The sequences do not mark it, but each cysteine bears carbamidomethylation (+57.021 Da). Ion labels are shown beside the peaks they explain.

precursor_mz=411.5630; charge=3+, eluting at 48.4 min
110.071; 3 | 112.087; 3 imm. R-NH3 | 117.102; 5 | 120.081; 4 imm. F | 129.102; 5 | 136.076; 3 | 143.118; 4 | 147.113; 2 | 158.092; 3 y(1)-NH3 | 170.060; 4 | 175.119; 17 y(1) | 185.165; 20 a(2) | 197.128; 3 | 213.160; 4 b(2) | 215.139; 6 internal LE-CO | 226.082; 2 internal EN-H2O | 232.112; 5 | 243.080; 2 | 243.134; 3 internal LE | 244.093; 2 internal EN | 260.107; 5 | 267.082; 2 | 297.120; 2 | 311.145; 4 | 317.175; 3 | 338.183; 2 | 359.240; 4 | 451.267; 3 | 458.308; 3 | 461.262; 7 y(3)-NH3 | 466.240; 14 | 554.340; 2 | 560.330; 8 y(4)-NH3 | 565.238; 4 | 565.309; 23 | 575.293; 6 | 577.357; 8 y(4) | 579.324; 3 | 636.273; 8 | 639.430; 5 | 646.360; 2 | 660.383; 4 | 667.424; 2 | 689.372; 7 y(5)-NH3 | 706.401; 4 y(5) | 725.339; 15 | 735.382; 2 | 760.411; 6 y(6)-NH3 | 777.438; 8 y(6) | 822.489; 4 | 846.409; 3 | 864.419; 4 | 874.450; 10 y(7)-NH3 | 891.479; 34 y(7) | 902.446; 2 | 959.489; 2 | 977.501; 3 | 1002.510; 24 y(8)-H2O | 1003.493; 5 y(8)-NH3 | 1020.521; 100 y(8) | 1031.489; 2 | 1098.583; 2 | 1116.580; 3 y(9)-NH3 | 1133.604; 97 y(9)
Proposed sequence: VLENAEVFRR
Posterior probability: 0.99
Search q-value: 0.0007
Observed mass: 1231.667 Da
Order not shown by the fragments: V7-R9

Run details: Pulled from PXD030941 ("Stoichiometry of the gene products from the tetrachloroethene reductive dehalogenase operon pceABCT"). The protein sample was treated with trypsin for digestion. Data were collected on Orbitrap Exploris 480.